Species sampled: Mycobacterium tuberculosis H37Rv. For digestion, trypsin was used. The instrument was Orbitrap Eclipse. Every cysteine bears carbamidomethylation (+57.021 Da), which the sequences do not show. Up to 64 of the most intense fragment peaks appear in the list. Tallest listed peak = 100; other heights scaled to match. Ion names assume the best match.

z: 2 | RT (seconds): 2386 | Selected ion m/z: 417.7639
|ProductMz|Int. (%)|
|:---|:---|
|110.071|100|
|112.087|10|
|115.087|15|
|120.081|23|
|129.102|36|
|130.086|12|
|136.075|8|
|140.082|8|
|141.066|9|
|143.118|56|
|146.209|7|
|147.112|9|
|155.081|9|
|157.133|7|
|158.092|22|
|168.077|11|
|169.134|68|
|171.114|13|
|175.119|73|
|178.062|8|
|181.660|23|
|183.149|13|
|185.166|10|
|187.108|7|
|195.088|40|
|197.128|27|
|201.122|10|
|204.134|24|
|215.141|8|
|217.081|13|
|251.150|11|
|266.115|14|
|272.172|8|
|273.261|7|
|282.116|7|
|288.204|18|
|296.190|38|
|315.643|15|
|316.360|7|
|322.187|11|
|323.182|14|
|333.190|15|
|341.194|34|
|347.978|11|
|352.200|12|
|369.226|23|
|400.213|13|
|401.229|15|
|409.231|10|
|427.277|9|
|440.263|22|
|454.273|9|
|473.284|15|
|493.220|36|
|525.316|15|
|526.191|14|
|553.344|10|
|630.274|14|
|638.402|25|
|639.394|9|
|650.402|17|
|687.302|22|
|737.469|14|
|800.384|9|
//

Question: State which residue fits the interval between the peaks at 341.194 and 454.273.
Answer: gap=113.079; residue=leucine or isoleucine (L/I); residue mass=113.084

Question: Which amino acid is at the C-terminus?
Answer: Lysine, K.

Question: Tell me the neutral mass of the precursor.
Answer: Computed: 833.513 Da. Method: (m/z − 1.00728) × 2.

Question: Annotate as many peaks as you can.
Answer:
imm. H: 110.071
y1-H2O: 129.102
y1-NH3: 130.086
y1: 147.112
a2: 169.134
y2-NH3: 187.108
b2: 197.128
y2: 204.134
ALH internal: 322.187
y3-H2O: 323.182
y3: 341.194
y4: 454.273
y5: 525.316
y6: 638.402
y7: 737.469

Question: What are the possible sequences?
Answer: PVIALHGK
P(correct): 99%

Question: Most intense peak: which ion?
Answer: The peak at m/z 110.071 is assigned to imm. H, which represents the immonium ion of histidine.

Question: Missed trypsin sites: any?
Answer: Count: 0.

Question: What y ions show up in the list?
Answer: y1, y2, y3, y4, y5, y6 and y7.